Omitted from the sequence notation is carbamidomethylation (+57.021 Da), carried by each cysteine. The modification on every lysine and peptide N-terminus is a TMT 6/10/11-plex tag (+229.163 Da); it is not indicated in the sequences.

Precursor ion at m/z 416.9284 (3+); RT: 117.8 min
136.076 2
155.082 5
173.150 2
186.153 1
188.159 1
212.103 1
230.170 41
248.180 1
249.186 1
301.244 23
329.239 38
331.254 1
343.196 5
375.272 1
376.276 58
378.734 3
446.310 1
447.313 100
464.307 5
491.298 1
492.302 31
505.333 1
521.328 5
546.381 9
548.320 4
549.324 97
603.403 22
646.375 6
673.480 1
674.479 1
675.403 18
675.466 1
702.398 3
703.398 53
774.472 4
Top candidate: VYGPGVAK (very strong, 99%)
Mods: only the fixed ones
Calculated mass: 1247.7644 Da
Mass error: -0.8 ppm
Explained intensity: 93%
Protein: Filamin-A (FLNA, P21333)
Residues: 774-781
Residues the ladder does not order: none
Annotated peaks: 376.276 [y1] | 447.313 [y2] | 546.381 [y3] | 603.403 [y4] | 329.239 [b1] | 492.302 [b2] | 549.324 [b3] | 646.375 [b4] | 703.398 [b5] | 301.244 [a1] | 464.307 [a2] | 521.328 [a3] | 675.403 [a5] | 155.082 [int GP] | 212.103 [int GPG] | 136.076 [imm. Y] | 230.170 [cleaved tag]

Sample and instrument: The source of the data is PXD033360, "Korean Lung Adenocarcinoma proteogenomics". The sample derives from Homo sapiens. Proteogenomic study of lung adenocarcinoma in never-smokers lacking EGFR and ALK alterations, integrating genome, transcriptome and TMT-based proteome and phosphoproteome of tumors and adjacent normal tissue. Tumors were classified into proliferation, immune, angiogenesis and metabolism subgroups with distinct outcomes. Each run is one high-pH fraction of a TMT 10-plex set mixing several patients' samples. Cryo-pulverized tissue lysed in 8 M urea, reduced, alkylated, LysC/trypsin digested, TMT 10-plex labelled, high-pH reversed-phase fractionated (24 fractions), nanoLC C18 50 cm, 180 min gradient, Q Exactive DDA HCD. Experimental condition: material: lung tissue; clinical group: never-smoker lung adenocarcinoma without EGFR or ALK alteration; extract: tryptic peptides, high-pH reversed-phase fraction, global proteome; fraction: 17. Digestion of the proteins employed trypsin. Precursors were fragmented using HCD; instrument: Q Exactive.